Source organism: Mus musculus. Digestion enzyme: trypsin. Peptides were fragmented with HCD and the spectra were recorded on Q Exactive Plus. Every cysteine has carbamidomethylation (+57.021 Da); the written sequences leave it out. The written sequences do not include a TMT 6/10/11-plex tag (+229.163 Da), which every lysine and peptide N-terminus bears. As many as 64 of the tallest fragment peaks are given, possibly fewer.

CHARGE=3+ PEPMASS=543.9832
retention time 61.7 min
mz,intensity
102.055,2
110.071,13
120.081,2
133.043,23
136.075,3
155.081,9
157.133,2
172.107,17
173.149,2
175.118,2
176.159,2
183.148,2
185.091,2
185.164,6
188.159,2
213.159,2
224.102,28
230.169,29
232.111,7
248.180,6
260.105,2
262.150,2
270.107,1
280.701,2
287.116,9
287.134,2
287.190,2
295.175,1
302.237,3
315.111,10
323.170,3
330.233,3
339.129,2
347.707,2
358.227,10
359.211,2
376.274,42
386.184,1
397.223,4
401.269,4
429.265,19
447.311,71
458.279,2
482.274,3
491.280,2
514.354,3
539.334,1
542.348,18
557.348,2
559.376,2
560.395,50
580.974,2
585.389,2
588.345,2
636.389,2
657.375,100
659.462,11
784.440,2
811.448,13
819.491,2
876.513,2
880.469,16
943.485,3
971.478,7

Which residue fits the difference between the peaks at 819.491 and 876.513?
The residue mass of glycine (G) is 57.021, which matches the gap of 57.022.

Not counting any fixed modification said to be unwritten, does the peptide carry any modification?
No, nothing to report.

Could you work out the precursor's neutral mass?
Subtract 1.00728 from the m/z and multiply the result by 3: 1628.928 Da.

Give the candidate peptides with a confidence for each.
GAALDPGCVIAK
Confidence: 0.99

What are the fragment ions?
b5 657.375
y2 447.311
y3 560.395
y1 376.274
intact tag 230.169
imm. C(cam) 133.043
b3 429.265
b4 542.348
b7 811.448
y4 659.462
b2 358.227
internal PGC 315.111
internal PG 155.081
internal CV-CO 232.111
b8 971.478
internal VI-CO 185.164
a3 401.269
a4 514.354
y4^2+ 330.233
a8 943.485
b1 287.190
internal CV 260.105
internal VI 213.159
y6 876.513
y3^2+ 280.701
y5 819.491
internal DPG 270.107

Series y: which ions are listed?
y1, y2, y3, y4, y5 and y6.

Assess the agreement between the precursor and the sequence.
-2.9 ppm, based on a calculated m/z of 543.9848.

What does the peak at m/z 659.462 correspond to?
Peak m/z 659.462 -> y4: the last 4 residues (VIAK), charge 1+.

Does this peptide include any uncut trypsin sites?
No missed cleavages.